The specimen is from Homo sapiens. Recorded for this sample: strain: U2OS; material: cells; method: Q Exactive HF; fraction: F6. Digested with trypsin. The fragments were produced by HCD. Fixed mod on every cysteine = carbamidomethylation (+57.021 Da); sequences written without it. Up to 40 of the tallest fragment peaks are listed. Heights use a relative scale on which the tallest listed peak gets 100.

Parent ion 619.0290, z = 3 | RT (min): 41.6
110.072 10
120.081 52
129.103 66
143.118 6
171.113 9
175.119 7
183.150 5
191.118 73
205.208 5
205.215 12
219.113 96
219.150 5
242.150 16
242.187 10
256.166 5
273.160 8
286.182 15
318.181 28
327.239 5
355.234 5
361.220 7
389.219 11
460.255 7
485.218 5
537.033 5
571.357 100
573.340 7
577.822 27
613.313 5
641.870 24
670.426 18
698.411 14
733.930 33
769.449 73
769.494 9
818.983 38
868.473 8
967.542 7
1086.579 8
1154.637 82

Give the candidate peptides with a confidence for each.
AFVAALKPCQVVPIVSR
Reliability: confident, 99%

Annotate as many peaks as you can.
120.081 imm F; 143.118 VA-CO internal; 171.113 VA internal; 175.119 y_1; 191.118 a_2; 219.113 b_2; 242.150 VAA internal; 242.187 LK internal; 256.166 AAL internal; 286.182 y_5^2; 318.181 b_3; 355.234 VAAL internal; 361.220 y_3; 389.219 b_4; 460.255 b_5; 485.218 PCQV internal; 571.357 y_5; 573.340 b_6; 577.822 y_10^2; 641.870 y_11^2; 670.426 y_6; 698.411 y_12^2; 733.930 y_13^2; 769.449 y_14^2; 769.494 y_7; 818.983 y_15^2; 1086.579 b_10; 1154.637 y_10

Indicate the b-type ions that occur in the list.
b2, b3, b4, b5, b6 and b10.

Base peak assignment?
The ion y_5 accounts for m/z 571.357: the last 5 residues (PIVSR), charge 1+.